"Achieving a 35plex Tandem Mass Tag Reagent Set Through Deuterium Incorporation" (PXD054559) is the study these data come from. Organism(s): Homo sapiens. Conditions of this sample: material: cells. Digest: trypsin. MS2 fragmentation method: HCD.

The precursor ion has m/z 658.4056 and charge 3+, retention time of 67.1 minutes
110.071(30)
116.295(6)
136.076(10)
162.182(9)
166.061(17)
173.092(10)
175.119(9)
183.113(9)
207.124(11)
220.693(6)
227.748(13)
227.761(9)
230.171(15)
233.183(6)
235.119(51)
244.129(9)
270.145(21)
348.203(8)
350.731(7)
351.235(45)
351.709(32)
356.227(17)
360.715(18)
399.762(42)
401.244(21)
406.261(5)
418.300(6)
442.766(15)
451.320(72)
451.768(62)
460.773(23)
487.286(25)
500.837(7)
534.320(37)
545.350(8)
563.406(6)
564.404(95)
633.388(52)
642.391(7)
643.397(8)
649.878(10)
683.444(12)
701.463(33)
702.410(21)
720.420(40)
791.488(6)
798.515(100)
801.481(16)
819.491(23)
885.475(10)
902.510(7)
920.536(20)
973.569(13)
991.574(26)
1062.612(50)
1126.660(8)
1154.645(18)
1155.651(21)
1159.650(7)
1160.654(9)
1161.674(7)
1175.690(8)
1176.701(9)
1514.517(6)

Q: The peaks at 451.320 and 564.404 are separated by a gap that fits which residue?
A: The match is leucine or isoleucine (L/I): gap 113.084, residue mass 113.084.

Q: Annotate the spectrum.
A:
798.515 y4
564.404 y2
451.320 y1
633.388 b3
235.119 internal-PH
1062.612 b8
351.235 y3++
399.762 y4++
720.420 b4
534.320 b2
701.463 y3
110.071 imm. H
991.574 b7
819.491 b5
702.410 b4-H2O
920.536 b6
801.481 b5-H2O
973.569 b7-H2O
207.124 internal-PH-CO
173.092 internal-TA
244.129 internal-TAA
1176.701 b9 iso1
1175.690 b9
348.203 internal-IPH
406.261 b1

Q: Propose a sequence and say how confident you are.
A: [TMTpro]-TQVSVTAAIPHLK[TMTpro]
Estimated confidence: 99%

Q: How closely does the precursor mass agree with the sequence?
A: Theoretical m/z 658.4062; mass error -0.8 ppm.

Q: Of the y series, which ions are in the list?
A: y1, y2, y3 and y4.

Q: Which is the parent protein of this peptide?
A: Cyclin-dependent kinase 12 (CDK12, Q9NYV4), residues 611 to 623.

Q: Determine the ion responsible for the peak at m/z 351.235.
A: Identity of m/z 351.235: y3++ - the last 3 residues (HLK), charge 2+.